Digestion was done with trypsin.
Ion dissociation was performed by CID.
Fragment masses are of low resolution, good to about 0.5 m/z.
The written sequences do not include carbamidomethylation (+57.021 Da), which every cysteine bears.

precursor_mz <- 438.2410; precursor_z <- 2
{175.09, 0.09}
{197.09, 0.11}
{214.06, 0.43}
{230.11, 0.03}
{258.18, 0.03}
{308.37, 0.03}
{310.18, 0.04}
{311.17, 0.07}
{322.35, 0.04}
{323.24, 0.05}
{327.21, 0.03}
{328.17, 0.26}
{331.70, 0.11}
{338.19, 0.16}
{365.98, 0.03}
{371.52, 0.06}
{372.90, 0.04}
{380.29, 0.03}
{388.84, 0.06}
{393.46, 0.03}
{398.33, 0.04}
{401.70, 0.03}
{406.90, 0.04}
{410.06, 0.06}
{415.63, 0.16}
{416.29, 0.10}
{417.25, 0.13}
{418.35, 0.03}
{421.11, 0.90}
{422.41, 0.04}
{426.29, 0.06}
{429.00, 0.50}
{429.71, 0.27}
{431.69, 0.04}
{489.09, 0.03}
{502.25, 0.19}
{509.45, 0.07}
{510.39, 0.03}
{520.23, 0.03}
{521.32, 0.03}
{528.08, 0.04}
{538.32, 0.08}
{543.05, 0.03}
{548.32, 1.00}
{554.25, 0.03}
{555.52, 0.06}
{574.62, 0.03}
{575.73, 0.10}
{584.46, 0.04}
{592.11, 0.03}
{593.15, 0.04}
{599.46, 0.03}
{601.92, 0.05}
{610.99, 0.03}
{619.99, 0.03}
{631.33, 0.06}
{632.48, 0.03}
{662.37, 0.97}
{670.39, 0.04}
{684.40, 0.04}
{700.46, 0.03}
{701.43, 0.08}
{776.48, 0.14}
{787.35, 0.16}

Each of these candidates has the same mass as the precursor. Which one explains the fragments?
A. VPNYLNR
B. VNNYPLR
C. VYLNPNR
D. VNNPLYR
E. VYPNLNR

D, peptide VNNPLYR.

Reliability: confident, 98%
Assigned peaks: 548.32 [y(4)]; 662.37 [y(5)]; 429.00 [precursor-H2O²⁺]; 214.06 [b(2)]; 328.17 [b(3)]; 338.19 [y(2)]; 776.48 [y(6)]; 197.09 [b(2)-NH3]; 331.70 [y(5)²⁺]; 175.09 [y(1)]; 701.43 [b(6)]; 538.32 [b(5)]; 311.17 [b(3)-NH3]; 684.40 [b(6)-NH3]; 310.18 [b(3)-H2O]; 520.23 [b(5)-H2O]